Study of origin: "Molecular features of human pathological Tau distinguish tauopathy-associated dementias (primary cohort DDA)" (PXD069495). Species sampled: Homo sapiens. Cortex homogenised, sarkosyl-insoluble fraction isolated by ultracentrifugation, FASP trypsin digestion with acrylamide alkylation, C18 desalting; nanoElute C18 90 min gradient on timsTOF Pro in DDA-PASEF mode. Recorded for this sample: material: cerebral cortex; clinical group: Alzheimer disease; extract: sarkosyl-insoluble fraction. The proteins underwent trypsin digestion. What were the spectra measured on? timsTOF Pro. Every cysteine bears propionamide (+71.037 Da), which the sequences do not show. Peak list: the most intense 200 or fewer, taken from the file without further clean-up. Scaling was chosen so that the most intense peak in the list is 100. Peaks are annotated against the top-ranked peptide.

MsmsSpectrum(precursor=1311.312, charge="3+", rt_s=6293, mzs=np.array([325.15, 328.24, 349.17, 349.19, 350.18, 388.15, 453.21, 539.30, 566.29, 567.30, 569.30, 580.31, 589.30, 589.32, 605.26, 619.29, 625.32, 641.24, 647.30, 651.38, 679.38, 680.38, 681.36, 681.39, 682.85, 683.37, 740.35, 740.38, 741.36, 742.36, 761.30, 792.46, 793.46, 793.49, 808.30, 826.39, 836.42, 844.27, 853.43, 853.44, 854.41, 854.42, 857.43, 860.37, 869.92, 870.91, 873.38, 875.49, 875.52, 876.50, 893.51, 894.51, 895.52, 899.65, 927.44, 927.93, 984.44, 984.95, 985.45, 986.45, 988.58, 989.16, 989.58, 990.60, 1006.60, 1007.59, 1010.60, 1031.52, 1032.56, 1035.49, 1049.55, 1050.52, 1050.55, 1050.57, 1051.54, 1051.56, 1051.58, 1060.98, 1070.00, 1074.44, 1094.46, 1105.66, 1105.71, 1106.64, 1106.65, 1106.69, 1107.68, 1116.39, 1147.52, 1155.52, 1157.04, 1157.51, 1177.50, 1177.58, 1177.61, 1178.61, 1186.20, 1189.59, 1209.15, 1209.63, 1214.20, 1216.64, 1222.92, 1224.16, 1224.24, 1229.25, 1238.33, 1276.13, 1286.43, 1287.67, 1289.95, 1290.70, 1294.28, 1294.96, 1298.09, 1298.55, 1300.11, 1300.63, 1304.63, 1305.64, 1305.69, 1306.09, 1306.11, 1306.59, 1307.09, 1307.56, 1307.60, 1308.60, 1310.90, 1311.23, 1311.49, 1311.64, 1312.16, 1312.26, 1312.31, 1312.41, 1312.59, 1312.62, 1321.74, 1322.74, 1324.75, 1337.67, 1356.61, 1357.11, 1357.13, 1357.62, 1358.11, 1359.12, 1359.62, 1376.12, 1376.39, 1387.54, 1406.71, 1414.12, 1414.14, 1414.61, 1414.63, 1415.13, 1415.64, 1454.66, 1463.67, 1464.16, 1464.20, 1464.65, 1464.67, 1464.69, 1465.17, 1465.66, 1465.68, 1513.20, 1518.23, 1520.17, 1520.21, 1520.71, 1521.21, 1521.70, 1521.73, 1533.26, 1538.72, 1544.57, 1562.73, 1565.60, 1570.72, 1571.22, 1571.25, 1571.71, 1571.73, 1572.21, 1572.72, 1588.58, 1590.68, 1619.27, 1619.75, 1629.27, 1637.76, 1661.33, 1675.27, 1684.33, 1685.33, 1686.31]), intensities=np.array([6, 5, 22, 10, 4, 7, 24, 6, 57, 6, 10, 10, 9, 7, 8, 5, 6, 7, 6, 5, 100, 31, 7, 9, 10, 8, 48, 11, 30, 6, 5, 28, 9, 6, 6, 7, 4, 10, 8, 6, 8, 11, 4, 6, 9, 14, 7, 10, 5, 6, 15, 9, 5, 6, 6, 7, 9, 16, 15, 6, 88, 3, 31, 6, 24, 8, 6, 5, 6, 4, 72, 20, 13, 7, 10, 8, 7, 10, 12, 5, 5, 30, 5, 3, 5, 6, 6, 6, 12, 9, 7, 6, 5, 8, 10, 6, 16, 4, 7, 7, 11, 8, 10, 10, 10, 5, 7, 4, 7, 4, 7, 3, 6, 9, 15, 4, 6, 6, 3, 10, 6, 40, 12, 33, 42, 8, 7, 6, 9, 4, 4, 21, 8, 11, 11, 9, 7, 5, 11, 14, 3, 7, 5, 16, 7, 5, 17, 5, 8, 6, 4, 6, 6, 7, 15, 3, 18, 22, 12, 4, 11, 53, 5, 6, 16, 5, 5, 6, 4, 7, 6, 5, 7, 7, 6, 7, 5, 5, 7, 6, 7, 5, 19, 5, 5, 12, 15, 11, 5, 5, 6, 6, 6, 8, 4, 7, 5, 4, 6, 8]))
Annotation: y3 = 349.17, y5 = 625.32, y6 = 740.35, y7 = 853.43, y9 = 1049.55, y10 = 1177.61, y10^2+ = 589.30, y13^2+ = 826.39, y14^2+ = 869.92, y16^2+ = 984.44, y20^2+ = 1155.52, y23^2+ = 1306.09, y24^2+ = 1356.61, y25^2+ = 1414.14, y26^2+ = 1463.67, y27^2+ = 1520.21, y28^2+ = 1570.72, b4 = 325.15, b5 = 453.21, b6 = 566.29, b7 = 679.38, b8 = 792.46, b9 = 893.51, b10 = 1006.60, b11 = 1105.66, b13 = 1321.74, y7-17 = 836.42, y9-18 = 1031.52, y10-18^2+ = 580.31, y18-17^2+ = 1060.98, y26-18^2+ = 1454.66, y30-17^2+ = 1675.27, b9-18 = 875.49, b10-18 = 988.58, a7 = 651.38, precursor-17^3+ = 1305.64, y3 M+1 = 350.18, b7 M+1 = 680.38, b7 M+2 = 681.39, b8 M+1 = 793.46, b9-18 M+1 = 876.50, b9 M+1 = 894.51, b9 M+2 = 895.52, y16^2+ M+1 = 984.95, y16^2+ M+2 = 985.45, b10-18 M+1 = 989.58, b10-18 M+2 = 990.60, b10 M+1 = 1007.59, y9 M+1 = 1050.55, y9 M+2 = 1051.54, y9 M+2 = 1051.56, b11 M+1 = 1106.65, y10 M+1 = 1178.61, y23^2+ M+1 = 1306.59, y23^2+ M+2 = 1307.09, b13 M+1 = 1322.74, y24^2+ M+1 = 1357.11, y24^2+ M+2 = 1357.62, y25^2+ M+1 = 1414.63, y25^2+ M+2 = 1415.13, y25^2+ M+3 = 1415.64, y27^2+ M+1 = 1520.71, y27^2+ M+2 = 1521.21, y27^2+ M+3 = 1521.70, y28^2+ M+1 = 1571.22, y28^2+ M+2 = 1571.71, y28^2+ M+2 = 1571.73, y28^2+ M+3 = 1572.21
Top candidate: (-18.01)-EGGVQLLLTIVDTPGFGDAVDNSNCWQPVIDYIDSK [leaning]
Observed mass: 3930.914 Da